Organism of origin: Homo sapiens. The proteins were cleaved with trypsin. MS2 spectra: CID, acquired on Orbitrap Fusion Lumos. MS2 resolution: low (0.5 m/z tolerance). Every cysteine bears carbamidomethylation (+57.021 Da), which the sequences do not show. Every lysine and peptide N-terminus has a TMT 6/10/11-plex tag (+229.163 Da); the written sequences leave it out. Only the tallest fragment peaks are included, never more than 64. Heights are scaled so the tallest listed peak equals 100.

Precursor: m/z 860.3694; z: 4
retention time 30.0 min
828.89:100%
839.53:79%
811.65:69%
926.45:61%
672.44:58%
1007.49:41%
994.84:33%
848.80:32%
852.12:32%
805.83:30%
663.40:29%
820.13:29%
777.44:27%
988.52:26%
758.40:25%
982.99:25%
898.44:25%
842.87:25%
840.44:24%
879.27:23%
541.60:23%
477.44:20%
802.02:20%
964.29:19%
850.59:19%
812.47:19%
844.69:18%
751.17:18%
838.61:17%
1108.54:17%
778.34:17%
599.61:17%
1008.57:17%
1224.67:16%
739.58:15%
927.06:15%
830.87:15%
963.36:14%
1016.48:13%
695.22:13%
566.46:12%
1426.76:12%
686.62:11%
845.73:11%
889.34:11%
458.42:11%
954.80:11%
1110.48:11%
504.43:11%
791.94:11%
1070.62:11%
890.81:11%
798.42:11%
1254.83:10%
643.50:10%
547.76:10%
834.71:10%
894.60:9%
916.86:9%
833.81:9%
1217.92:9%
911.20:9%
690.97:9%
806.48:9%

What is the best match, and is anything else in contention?
1. LDCCNDGCSDSMVGHNEEASGHNGETK [near certain, 99%]

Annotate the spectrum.
y14-H2O²⁺ 839.53, y21³⁺ 811.65, b23³⁺ 926.45, b6 1007.49, y25³⁺ 994.84, y14²⁺ 848.80, y4 663.40, y13²⁺ 820.13, y5 777.44, y2 477.44, b6 13C 1008.57, b8 1224.67, y16²⁺ 963.36, b2 458.42

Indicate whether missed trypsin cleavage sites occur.
None present.

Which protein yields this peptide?
Hamartin (TSC1, Q92574), residues 993 to 1019.